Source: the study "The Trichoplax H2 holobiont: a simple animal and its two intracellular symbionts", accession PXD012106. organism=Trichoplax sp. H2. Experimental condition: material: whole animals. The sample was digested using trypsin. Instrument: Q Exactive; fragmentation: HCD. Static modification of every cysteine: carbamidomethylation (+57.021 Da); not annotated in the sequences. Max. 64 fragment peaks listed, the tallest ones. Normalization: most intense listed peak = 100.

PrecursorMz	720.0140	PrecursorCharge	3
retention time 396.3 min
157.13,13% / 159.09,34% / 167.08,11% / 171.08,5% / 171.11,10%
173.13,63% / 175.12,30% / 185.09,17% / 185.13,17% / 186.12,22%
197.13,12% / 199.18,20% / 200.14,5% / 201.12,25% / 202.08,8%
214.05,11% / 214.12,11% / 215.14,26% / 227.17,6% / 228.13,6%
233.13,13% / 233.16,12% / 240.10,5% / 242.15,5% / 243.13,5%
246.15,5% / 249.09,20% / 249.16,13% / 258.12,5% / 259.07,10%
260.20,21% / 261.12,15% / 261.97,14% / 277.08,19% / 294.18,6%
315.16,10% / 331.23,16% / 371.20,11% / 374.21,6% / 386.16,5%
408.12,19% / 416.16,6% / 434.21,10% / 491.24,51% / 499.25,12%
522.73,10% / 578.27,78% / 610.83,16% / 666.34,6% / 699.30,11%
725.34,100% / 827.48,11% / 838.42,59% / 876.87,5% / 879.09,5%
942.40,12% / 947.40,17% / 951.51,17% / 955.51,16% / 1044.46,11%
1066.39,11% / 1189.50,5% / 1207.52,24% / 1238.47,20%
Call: IAWATSDSDPYIIFSGGMAR
How sure: very strong, 99%
Formula: C97H144N24O30S
Monoisotopic mass: 2157.0201 Da
Precursor mass error: +0.0 ppm
Intensity explained: 51%
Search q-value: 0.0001
Protein: Lethal giant larvae homologue 2 domain-containing protein (TRIADDRAFT_31093, B3S8G3)
Residues: 250-269
Interpreted peaks:
157.13,13% [a2] / 159.09,34% [Imm-W] / 167.08,11% [?] / 171.08,5% [?] / 171.11,10% [?]
173.13,63% [?] / 175.12,30% [y1] / 185.09,17% [?] / 185.13,17% [b2] / 186.12,22% [?]
197.13,12% [?] / 199.18,20% [internal-II-28] / 200.14,5% [?] / 201.12,25% [?] / 202.08,8% [internal-SGG]
214.05,11% [?] / 214.12,11% [?] / 215.14,26% [?] / 227.17,6% [internal-II] / 228.13,6% [?]
233.13,13% [internal-PY-28] / 233.16,12% [?] / 240.10,5% [?] / 242.15,5% [?] / 243.13,5% [?]
246.15,5% [y2] / 249.09,20% [?] / 249.16,13% [?] / 258.12,5% [internal-AW] / 259.07,10% [?]
260.20,21% [?] / 261.12,15% [internal-PY] / 261.97,14% [?] / 277.08,19% [?] / 294.18,6% [?]
315.16,10% [?] / 331.23,16% [?] / 371.20,11% [b3] / 374.21,6% [internal-PYI] / 386.16,5% [?]
408.12,19% [?] / 416.16,6% [?] / 434.21,10% [y4] / 491.24,51% [y5] / 499.25,12% [?]
522.73,10% [?] / 578.27,78% [y6] / 610.83,16% [?] / 666.34,6% [?] / 699.30,11% [?]
725.34,100% [y7] / 827.48,11% [?] / 838.42,59% [y8] / 876.87,5% [?] / 879.09,5% [?]
942.40,12% [?] / 947.40,17% [b9] / 951.51,17% [y9] / 955.51,16% [?] / 1044.46,11% [b10]
1066.39,11% [?] / 1189.50,5% [b11-18] / 1207.52,24% [b11] / 1238.47,20% [?]